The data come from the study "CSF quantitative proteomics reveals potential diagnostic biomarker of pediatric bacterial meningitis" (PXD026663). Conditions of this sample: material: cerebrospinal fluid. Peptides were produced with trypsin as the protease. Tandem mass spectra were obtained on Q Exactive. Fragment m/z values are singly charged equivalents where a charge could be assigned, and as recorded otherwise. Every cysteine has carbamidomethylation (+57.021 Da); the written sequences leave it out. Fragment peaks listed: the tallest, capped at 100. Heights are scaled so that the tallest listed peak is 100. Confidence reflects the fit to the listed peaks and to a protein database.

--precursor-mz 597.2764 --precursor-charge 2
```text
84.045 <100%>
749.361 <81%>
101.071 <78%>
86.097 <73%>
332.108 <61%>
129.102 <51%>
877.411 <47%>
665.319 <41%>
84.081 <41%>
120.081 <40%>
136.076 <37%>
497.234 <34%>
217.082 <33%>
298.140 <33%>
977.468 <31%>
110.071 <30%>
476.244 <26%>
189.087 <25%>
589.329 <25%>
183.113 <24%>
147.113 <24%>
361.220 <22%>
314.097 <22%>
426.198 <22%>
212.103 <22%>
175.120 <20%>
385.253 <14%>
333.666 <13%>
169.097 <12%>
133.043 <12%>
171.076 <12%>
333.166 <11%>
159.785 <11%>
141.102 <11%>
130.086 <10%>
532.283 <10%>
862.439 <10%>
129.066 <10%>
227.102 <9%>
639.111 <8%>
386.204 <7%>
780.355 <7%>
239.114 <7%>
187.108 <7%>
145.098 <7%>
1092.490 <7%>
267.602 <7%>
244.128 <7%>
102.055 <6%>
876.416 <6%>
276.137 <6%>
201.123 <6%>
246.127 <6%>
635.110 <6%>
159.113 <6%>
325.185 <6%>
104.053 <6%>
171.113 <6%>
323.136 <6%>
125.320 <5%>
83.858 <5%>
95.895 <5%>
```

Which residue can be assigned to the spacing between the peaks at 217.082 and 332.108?
For a gap of 115.026, the match is aspartate (D), with residue mass 115.027.

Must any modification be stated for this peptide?
No modification to report.

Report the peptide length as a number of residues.
A total of 10 residues.

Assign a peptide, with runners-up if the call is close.
#1 TDDLCLDVSR - 0.99

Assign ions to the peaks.
86.097 Imm-L/I, 133.043 Imm-C(cam), 175.120 y1, 189.087 a2, 217.082 b2, 314.097 b3-H2O, 332.108 b3, 361.220 y3, 476.244 y4, 589.329 y5, 749.361 y6, 862.439 y7, 977.468 y8, 1092.490 y9

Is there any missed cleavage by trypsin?
No.

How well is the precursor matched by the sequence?
Since the calculated m/z is 597.2770, the error works out to -1.0 ppm.